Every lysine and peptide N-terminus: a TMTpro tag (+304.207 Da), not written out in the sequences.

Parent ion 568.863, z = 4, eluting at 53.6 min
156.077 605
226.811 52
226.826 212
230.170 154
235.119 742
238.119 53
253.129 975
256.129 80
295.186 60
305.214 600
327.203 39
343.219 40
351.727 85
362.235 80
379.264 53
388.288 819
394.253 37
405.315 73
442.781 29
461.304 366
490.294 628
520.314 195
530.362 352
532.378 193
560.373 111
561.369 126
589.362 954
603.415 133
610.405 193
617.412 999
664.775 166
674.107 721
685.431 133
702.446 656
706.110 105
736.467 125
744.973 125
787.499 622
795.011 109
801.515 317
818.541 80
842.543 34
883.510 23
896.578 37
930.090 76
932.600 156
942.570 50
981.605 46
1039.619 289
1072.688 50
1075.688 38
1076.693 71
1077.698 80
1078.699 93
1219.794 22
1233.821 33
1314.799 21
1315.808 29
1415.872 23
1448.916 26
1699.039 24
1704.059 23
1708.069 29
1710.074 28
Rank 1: GQVLVKPGTVKPH (99%)
Chemical formula: C86[13C]21H181N21[15N]6O25
Theoretical neutral mass: 2271.4249 Da
Cleavages seen: 11 of 12
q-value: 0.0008
From protein: Elongation factor Tu (tuf, Q6MJ00)
Residues: 292-304
Protein's organism: Bdellovibrio bacteriovorus
Observed mass: 2271.423 Da
Cleavage: one end was not made by the enzyme
Fragment ions:
156.08 → y1
253.13 → y2
685.43 → y3
343.22 → y3++
942.57 → y6
1039.62 → y7
520.31 → y7++
736.47 → y8++
842.54 → y10++
362.24 → b1
490.29 → b2
589.36 → b3
702.45 → b4
801.52 → b5
1233.82 → b6
617.41 → b6++
744.97 → b9++
674.11 → b11+++
235.12 → y2-H2O
561.37 → a3
238.12 → int. PGT-H2O
256.13 → int. PGT
530.36 → int. KP
532.38 → int. VK
787.50 → int. PGTVK
305.21 → whole tag

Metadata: For digestion, trypsin was used. Which instrument? Orbitrap Fusion Lumos.